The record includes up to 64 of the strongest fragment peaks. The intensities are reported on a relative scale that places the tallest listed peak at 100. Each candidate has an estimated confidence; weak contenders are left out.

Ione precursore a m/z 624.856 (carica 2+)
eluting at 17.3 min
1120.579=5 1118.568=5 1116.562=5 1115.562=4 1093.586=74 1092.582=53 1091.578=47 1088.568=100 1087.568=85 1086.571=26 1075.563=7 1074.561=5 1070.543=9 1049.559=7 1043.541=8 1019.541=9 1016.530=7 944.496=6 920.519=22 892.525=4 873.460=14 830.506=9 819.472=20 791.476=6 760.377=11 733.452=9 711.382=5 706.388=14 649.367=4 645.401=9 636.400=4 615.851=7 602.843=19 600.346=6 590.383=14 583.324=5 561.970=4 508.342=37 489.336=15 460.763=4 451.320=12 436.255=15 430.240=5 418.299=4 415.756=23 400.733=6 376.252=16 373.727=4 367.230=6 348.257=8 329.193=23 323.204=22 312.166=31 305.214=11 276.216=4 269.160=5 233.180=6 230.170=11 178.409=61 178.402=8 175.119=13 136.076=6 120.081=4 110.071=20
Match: [TMTpro]-AIC[Carbamidomethyl]GLTPGR (near certain)
Modified residues: a TMTpro tag on the N-terminus and carbamidomethylation on C3; Chemical formula: C47[13C]7H94N14[15N]2O15S; Calculated mass: 1247.6981 Da; Backbone bonds with an ion: 7 of 8; Species: Homo sapiens; Stretches of unproven order: P7-G8
Matched peaks:
1120.579=5 [unassigned] 1118.568=5 [unassigned] 1116.562=5 [unassigned] 1115.562=4 [unassigned] 1093.586=74 [unassigned] 1092.582=53 [unassigned] 1091.578=47 [unassigned] 1088.568=100 [unassigned] 1087.568=85 [unassigned] 1086.571=26 [unassigned] 1075.563=7 [unassigned] 1074.561=5 [unassigned] 1070.543=9 [unassigned] 1049.559=7 [unassigned] 1043.541=8 [unassigned] 1019.541=9 [unassigned] 1016.530=7 [unassigned] 944.496=6 [unassigned] 920.519=22 [b6] 892.525=4 [a6] 873.460=14 [y8] 830.506=9 [unassigned] 819.472=20 [b5] 791.476=6 [a5] 760.377=11 [y7] 733.452=9 [unassigned] 711.382=5 [unassigned] 706.388=14 [b4] 649.367=4 [b3] 645.401=9 [unassigned] 636.400=4 [unassigned] 615.851=7 [prec-H2O^2] 602.843=19 [unassigned] 600.346=6 [y6] 590.383=14 [unassigned] 583.324=5 [y6-NH3] 561.970=4 [unassigned] 508.342=37 [unassigned] 489.336=15 [b2] 460.763=4 [unassigned] 451.320=12 [unassigned] 436.255=15 [unassigned] 430.240=5 [y4] 418.299=4 [unassigned] 415.756=23 [unassigned] 400.733=6 [unassigned] 376.252=16 [b1] 373.727=4 [unassigned] 367.230=6 [unassigned] 348.257=8 [a1] 329.193=23 [y3] 323.204=22 [unassigned] 312.166=31 [y3-NH3] 305.214=11 [tag ion] 276.216=4 [unassigned] 269.160=5 [unassigned] 233.180=6 [unassigned] 230.170=11 [unassigned] 178.409=61 [unassigned] 178.402=8 [unassigned] 175.119=13 [y1] 136.076=6 [unassigned] 120.081=4 [unassigned] 110.071=20 [unassigned]

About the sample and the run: The sample was taken from Homo sapiens. The protease used was trypsin. For these measurements the instrument was Orbitrap Fusion Lumos and fragmentation was done by HCD.